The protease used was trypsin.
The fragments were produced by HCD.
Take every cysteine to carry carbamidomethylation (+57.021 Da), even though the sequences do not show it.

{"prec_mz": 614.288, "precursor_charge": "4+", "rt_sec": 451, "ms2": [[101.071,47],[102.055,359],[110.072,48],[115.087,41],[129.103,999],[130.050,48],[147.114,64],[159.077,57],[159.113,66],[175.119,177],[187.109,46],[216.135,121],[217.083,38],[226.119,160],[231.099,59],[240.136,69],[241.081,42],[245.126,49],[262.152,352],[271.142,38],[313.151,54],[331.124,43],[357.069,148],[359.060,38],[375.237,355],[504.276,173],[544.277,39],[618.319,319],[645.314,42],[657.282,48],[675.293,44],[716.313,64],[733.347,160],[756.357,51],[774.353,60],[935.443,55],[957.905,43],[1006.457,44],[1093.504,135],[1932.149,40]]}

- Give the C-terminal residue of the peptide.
  R = arginine.

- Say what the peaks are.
  102.055 = immonium E, 159.077 = internal SA, 159.113 = a2, 175.119 = y1, 187.109 = b2, 216.135 = internal SK, 217.083 = internal DT, 231.099 = internal TE, 245.126 = y2-17, 262.152 = y2, 331.124 = internal NDT, 375.237 = y3, 504.276 = y4, 544.277 = b5, 618.319 = y5, 645.314 = b6, 716.313 = y6-17, 733.347 = y6, 756.357 = b7-18, 774.353 = b7, 935.443 = y8, 1093.504 = y10

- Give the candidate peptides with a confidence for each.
  VSKNDTEEESNKSATTDNEISR (confidence 99%)

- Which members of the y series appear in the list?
  y1, y2, y3, y4, y5, y6, y8 and y10.